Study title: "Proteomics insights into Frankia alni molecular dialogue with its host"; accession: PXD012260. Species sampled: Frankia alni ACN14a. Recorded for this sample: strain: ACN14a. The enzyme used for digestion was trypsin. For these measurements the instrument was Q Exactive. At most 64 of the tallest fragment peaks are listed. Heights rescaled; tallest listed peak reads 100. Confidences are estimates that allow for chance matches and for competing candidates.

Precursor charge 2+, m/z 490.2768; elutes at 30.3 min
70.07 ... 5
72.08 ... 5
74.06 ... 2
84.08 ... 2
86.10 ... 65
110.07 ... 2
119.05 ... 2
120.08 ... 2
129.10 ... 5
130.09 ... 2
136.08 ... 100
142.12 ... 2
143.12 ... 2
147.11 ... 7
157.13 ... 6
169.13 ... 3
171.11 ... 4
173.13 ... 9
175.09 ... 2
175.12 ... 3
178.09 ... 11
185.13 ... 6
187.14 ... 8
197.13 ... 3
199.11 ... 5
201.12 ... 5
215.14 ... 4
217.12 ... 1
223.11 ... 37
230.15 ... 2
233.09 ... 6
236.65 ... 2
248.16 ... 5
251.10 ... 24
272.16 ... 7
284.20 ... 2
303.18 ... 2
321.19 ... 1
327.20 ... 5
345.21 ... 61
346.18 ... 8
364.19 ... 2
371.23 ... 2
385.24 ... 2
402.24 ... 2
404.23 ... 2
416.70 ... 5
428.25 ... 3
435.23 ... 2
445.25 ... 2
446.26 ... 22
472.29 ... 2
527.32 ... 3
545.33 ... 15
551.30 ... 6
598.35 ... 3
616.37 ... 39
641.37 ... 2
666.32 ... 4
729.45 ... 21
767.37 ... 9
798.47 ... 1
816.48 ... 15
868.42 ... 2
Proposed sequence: YSIAVTPTK, 99%
Formula: C45H74N10O14
Calculated monoisotopic mass: 978.5386 Da
Explained intensity: 86%
Cleavages seen: 8 of 8
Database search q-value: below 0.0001
Observed mass: 978.539 Da
Ion assignments:
- y1, 147.11
- y2, 248.16
- y3, 345.21
- y4, 446.26
- y5, 545.33
- y6, 616.37
- y7, 729.45
- y8, 816.48
- b2, 251.10
- b3, 364.19
- b4, 435.23
- y1-H2O, 129.10
- y1-NH3, 130.09
- y2-H2O, 230.15
- y3-H2O, 327.20
- y4-H2O, 428.25
- y5-H2O, 527.32
- y6-H2O, 598.35
- y8-H2O, 798.47
- b2-H2O, 233.09
- b3-H2O, 346.18
- a2, 223.11
- AV-CO internal, 143.12
- IA-CO internal, 157.13
- AV internal, 171.11
- SI-CO internal, 173.13
- IA internal, 185.13
- TP internal, 199.11
- SI internal, 201.12
- SIA internal, 272.16
- IAV internal, 284.20
- SIAV internal, 371.23
- IAVT internal, 385.24
- immonium P, 70.07
- immonium V, 72.08
- immonium T, 74.06
- immonium K-NH3, 84.08
- immonium L/I, 86.10
- immonium Y, 136.08